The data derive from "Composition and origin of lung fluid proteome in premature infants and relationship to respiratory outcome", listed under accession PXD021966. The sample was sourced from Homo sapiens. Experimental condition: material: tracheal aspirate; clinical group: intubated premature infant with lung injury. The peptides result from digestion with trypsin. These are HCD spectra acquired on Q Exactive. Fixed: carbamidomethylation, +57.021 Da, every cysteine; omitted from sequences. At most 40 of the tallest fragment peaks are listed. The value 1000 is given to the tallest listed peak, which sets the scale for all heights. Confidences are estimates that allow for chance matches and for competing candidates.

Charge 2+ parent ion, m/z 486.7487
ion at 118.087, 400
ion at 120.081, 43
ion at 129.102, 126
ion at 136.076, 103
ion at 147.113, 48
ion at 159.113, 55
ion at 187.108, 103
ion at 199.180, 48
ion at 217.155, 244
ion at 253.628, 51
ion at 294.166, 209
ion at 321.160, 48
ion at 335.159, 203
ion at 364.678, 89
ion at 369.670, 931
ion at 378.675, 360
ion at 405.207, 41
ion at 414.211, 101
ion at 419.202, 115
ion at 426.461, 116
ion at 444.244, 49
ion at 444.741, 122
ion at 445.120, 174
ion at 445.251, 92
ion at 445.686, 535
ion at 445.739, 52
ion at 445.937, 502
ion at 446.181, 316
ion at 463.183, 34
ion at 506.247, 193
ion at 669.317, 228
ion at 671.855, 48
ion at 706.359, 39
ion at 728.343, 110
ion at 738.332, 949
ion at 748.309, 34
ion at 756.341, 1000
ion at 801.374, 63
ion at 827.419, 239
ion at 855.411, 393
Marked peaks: 118.087 [y1]; 217.155 [y2]; 294.166 [b2]; 506.247 [b4]; 253.628 [b4²⁺]; 669.317 [b5]; 335.159 [b5²⁺]; 756.341 [b6]; 378.675 [b6²⁺]; 855.411 [b7]; 738.332 [b6-H2O]; 369.670 [b6-H2O²⁺]; 419.202 [b7-H2O²⁺]; 728.343 [a6]; 827.419 [a7]; 159.113 [SV-CO internal]; 187.108 [SV internal]; 463.183 [PDYS internal]; 136.076 [immonium Y]
Match: RHPDYSVV, very likely, 95%
Modifications: none
Elemental formula: C43H65N13O13
Calculated mass: 971.4825 Da
Bond coverage: 5 of 7
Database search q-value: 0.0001
Precursor neutral mass: 971.483 Da